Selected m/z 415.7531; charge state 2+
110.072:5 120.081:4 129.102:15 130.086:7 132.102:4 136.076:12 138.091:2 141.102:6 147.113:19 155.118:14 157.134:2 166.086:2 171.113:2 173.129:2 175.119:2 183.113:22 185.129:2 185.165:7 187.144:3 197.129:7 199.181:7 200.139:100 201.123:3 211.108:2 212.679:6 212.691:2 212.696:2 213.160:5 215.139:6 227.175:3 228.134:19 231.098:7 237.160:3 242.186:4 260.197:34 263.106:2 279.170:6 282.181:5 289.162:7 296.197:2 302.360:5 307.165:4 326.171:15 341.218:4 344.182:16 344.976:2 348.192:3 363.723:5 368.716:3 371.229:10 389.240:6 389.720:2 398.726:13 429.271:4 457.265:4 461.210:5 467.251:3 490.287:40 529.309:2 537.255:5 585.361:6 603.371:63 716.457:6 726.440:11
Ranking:
1) NLLTEIK, high
Modified residues: none
Formula: C37H67N9O12
Calculated mass: 829.4909 Da
Bond coverage: 6 of 6
Neutral mass: 829.492 Da
Termini: one end was not made by the enzyme
Assignments: 129.102 is y(1)-H2O, 130.086 is y(1)-NH3, 147.113 is y(1), 187.144 is int(LT-CO), 197.129 is int(LT-H2O), 199.181 is int(LL-CO), 200.139 is a(2), 211.108 is b(2)-NH3, 215.139 is int(LT), 227.175 is int(LL), 228.134 is b(2), 231.098 is int(TE), 242.186 is y(2)-H2O, 260.197 is y(2), 326.171 is int(LTE-H2O), 341.218 is b(3), 344.182 is int(LTE), 371.229 is y(3)-H2O, 389.240 is y(3), 457.265 is int(LLTE), 490.287 is y(4), 585.361 is y(5)-H2O, 603.371 is y(5), 716.457 is y(6)

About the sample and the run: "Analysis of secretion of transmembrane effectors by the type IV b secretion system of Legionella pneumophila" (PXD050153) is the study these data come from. The sample was prepared from Legionella pneumophila. The digesting enzyme was trypsin. Instrument used: Q Exactive. Fragmentation used: HCD.